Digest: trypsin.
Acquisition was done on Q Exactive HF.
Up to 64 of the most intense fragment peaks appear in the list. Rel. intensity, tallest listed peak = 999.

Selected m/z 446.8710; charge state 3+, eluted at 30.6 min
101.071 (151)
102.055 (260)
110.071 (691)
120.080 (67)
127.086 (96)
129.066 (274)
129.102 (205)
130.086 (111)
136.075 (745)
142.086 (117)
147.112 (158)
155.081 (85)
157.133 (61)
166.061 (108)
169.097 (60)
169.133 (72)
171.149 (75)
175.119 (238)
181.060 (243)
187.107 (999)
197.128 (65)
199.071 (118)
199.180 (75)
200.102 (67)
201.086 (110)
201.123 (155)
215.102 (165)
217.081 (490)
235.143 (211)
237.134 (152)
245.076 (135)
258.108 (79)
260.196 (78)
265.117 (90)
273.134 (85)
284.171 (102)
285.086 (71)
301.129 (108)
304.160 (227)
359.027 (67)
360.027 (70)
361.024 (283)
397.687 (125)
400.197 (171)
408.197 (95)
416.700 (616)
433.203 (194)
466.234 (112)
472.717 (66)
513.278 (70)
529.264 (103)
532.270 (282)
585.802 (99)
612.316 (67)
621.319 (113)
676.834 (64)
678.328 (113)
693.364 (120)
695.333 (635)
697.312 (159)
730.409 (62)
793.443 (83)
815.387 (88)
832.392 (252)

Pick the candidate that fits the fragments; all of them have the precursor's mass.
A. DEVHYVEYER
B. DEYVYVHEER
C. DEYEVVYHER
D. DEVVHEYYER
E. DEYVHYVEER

Answer: E

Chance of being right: 99%
Identified fragments: 175.12 -> y_1, 304.16 -> y_2, 433.20 -> y_3, 532.27 -> y_4, 695.33 -> y_5, 832.39 -> y_6, 416.70 -> y_6^2+, 466.23 -> y_7^2+, 245.08 -> b_2, 217.08 -> a_2, 237.13 -> internal VH, 273.13 -> internal HY-28, 301.13 -> internal HY, 400.20 -> internal YVH, 102.06 -> imm(E), 110.07 -> imm(H), 136.08 -> imm(Y)